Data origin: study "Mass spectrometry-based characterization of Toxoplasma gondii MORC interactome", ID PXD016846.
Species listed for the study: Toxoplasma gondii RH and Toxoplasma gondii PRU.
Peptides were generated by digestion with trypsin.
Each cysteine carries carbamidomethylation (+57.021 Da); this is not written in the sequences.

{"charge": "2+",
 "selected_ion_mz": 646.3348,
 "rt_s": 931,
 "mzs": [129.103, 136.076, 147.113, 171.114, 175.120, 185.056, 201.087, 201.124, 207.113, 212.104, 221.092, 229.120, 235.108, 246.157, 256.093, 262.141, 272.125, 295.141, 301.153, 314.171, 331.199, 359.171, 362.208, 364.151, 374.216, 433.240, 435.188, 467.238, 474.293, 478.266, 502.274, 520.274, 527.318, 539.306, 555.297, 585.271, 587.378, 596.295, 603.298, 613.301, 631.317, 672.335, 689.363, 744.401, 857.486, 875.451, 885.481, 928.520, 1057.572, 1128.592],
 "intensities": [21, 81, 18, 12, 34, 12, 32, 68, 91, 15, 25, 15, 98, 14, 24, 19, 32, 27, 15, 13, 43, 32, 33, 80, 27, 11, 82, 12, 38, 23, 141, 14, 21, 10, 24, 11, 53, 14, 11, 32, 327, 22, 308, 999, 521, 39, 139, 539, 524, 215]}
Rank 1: YAEAILEQQAR
How sure: 0.99
Runners-up: none close
Modifications: none | Elemental formula: C56H90N16O19 | Precursor error: -1.4 ppm | Share of listed intensity explained: 73%
Marked peaks: 175.120: y1, 246.157: y2, 374.216: y3, 502.274: y4, 631.317: y5, 744.401: y6, 857.486: y7, 928.520: y8, 1057.572: y9, 235.108: b2, 364.151: b3, 435.188: b4, 613.301: y5-H2O, 207.113: a2, 201.087: AE internal, 272.125: AEA internal, 314.171: EAI internal, 136.076: Y immonium